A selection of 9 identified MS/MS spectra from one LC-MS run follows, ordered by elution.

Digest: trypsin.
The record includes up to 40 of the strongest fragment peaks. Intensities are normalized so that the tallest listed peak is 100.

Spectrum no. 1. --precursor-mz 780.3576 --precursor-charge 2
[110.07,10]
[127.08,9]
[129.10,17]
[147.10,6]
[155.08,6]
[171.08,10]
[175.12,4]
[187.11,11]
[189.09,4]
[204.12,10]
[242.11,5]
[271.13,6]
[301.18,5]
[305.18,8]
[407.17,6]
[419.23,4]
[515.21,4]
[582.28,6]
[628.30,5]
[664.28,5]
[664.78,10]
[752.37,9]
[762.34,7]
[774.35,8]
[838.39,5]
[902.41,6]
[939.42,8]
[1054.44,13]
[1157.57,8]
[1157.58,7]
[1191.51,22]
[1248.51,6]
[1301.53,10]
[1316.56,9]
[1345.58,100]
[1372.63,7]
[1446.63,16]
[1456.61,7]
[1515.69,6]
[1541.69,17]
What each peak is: y12 1345.58, y10 1191.51, y13 1446.63, y9 1054.44, H immonium 110.07, y12-17(2+) 664.78, y8 939.42, y3 305.18, y5 582.28, internal PGHD 407.17, y11 1248.51, internal PG 155.08, y12-18(2+) 664.28, y4 419.23
Best hit: ITPGHDQNDYNTGK
Est. probability: 99%
Modified residues: none
Chemical formula: C65H98N20O25
Matched intensity: 52%
Order not fixed by the main ion series: Q7-D9, T12-K14

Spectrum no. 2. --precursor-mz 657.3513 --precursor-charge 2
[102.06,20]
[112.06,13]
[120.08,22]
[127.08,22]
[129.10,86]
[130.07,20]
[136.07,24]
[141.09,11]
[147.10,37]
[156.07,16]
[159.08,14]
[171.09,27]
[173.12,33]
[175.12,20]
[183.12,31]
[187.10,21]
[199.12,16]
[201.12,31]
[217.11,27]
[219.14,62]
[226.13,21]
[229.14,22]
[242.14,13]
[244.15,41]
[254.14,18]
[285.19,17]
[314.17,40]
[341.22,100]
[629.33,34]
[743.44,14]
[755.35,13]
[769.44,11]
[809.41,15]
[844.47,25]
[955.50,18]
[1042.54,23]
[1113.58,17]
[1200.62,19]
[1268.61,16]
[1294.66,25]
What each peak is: y3 341.22, b2 201.12, y10 1042.54, E immonium 102.06, y12 1200.62, y9 955.50, y11 1113.58, b8-18 755.35, y7 769.44
Best hit: ISASGEVETVPPK
Est. probability: 99%
Modified residues: none
Chemical formula: C57H96N14O21
Matched intensity: 24%
Order not fixed by the main ion series: G5-E6, V7-V10, P11-K13

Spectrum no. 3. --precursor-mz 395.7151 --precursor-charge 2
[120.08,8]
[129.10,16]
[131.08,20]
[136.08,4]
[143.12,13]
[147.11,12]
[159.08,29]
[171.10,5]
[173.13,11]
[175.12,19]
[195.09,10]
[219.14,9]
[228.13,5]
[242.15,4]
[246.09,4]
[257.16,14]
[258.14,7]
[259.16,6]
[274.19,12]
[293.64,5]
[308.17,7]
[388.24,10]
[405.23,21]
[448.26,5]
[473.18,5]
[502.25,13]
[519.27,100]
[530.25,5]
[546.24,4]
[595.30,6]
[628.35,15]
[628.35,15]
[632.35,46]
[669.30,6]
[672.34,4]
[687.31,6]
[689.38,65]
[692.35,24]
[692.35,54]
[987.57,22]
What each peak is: y4 519.27, y6 689.38, y5 632.35, b2 159.08, y3 405.23, y1 175.12, y2-17 257.16, y4-17 502.25, y2 274.19, y5-17(2+) 308.17, internal LN 228.13, internal NM 246.09, y6-17 672.34
Best hit: TGLNMVR
Est. probability: 99%
Modified residues: none
Chemical formula: C32H59N11O10S
Matched intensity: 52%
Order not fixed by the main ion series: none

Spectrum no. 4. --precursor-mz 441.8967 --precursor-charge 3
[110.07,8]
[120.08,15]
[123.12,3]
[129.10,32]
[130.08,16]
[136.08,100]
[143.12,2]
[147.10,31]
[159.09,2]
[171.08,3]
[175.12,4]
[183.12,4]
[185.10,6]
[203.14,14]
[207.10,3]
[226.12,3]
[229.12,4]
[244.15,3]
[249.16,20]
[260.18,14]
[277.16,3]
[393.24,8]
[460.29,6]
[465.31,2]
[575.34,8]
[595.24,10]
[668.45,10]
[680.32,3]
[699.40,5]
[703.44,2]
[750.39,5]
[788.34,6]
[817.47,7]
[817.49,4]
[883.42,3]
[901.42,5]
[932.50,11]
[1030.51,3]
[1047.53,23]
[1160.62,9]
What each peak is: Y immonium 136.08, y9 1047.53, a2 249.16, y1-17 130.08, y8 932.50, y10 1160.62, y5 575.34, y7 817.47, internal LD 229.12, y9-17 1030.51, b2 277.16, y6 703.44
Best hit: YLDDNKDSILK
Est. probability: 99%
Modified residues: none
Chemical formula: C58H94N14O21
Matched intensity: 49%
Order not fixed by the main ion series: D7-K11

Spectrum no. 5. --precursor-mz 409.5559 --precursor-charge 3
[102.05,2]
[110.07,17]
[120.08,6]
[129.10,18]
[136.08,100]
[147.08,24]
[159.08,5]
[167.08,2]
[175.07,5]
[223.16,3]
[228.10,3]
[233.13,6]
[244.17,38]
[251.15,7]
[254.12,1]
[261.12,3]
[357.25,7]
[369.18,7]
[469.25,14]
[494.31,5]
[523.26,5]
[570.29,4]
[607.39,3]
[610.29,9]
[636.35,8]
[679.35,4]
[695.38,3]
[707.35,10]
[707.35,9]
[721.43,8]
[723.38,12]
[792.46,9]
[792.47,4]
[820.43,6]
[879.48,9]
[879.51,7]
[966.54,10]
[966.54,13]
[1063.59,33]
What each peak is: Y immonium 136.08, y2 244.17, y10 1063.59, H immonium 110.07, y9 966.54, y6 721.43, y8 879.51, internal LH 251.15, y3 357.25, a2 233.13, internal SS 175.07, y4 494.31, y7 792.47, internal PSSANL 570.29, y5 607.39, b2 261.12, internal LH-28 223.16
Best hit: YPSSANLHLPK
Est. probability: 99%
Modified residues: none
Chemical formula: C56H87N15O16
Matched intensity: 60%
Order not fixed by the main ion series: P10-K11

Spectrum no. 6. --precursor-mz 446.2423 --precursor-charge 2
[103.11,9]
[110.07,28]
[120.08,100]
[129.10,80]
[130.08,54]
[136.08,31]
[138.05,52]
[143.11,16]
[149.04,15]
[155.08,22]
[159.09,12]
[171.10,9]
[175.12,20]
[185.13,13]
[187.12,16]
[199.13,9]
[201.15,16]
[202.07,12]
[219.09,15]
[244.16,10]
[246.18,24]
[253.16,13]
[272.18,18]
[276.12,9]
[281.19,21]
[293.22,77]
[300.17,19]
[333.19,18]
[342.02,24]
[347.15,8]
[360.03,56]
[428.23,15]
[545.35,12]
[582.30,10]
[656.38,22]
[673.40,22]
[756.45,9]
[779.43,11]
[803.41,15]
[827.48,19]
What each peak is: y2 246.18, y5 673.40, y5-17 656.38, y6-17 803.41, W immonium 159.09, y4 545.35, b5-64 582.30, y6-64 756.45
Best hit: AM[Oxidation]QWLVK
Est. probability: 90%
Modified residues: oxidation on M2
Chemical formula: C41H66N10O10S
Matched intensity: 13%
Order not fixed by the main ion series: A1-M2, W4-L5, V6-K7

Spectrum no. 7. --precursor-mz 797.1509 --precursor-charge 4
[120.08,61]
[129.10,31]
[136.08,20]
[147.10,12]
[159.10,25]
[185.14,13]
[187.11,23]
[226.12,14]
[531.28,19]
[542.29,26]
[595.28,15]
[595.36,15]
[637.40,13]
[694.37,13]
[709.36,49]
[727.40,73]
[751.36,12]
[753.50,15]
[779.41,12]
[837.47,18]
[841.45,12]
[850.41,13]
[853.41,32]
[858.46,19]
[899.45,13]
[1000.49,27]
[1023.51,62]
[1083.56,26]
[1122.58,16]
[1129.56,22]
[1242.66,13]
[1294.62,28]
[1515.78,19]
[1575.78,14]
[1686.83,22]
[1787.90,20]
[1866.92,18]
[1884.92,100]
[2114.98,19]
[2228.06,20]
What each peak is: y17 1884.92, F immonium 120.08, y7 709.36, y1-18 129.10, y18(2+) 1000.49, y15 1686.83, y10 1129.56, y16 1787.90, y20 2228.06, Y immonium 136.08, y19 2114.98, y13 1515.78, y8 837.47, y17-18 1866.92, y6-17 595.28, y11 1242.66, b7-18 694.37, b8-18 841.45
Best hit: EGTLPLTFVLDDPTGNSWIEYKPGEAAHK
Est. probability: 90%
Modified residues: none
Chemical formula: C145H217N35O46
Matched intensity: 50%
Order not fixed by the main ion series: E1-V9, G15-N16, S17-W18, E20-Y21, P23-K29

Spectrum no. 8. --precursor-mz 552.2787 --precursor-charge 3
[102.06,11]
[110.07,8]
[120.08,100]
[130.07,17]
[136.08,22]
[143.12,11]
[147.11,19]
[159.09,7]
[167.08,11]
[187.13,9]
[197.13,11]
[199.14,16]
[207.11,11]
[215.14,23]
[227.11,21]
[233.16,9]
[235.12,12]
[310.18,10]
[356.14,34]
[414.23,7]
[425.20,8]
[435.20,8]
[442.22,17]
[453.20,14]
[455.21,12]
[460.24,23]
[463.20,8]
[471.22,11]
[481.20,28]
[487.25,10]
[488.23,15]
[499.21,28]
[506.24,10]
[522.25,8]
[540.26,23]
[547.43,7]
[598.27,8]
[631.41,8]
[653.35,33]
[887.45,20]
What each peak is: F immonium 120.08, internal PEE 356.14, y5 653.35, y4 540.26, a2 215.14, Y immonium 136.08, y7 887.45, y1 147.11, internal PEEV 455.21, a1 102.06, y2 310.18, y4-18 522.25, b5 598.27
Best hit: ELPEEVASFLETYK
Est. probability: 90%
Modified residues: none
Chemical formula: C76H115N15O26
Matched intensity: 48%
Order not fixed by the main ion series: E1-E5, V6-A7, S8-F9, E11-T12

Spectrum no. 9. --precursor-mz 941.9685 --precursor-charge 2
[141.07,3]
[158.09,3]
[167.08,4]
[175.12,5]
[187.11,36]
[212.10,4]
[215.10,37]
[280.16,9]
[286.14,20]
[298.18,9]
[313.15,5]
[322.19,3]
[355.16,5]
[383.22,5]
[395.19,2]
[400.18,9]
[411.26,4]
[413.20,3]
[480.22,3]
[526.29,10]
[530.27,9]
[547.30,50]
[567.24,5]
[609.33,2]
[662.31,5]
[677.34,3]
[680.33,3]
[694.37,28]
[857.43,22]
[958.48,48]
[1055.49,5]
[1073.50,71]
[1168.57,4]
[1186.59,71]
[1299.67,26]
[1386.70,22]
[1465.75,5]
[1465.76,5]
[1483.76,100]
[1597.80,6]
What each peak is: y12 1483.76, y9 1186.59, y8 1073.50, y4 547.30, y7 958.48, b2 215.10, a2 187.11, y5 694.37, y10 1299.67, y11 1386.70, y6 857.43, b3 286.14, internal PSLLD 526.29, internal PSL 298.18, b4 400.18, y4-17 530.27, y13 1597.80, y8-18 1055.49, b6-17 567.24, y1 175.12, y12-18 1465.75, y9-18 1168.57, internal NP 212.10, internal PSLL 411.26, b7-17 680.33, y5-17 677.34, y1-17 158.09
Best hit: DVANPSLLDTYFPQFR
Est. probability: 99%
Modified residues: none
Chemical formula: C87H127N21O26
Matched intensity: 92%
Order not fixed by the main ion series: D1-V2, P13-F15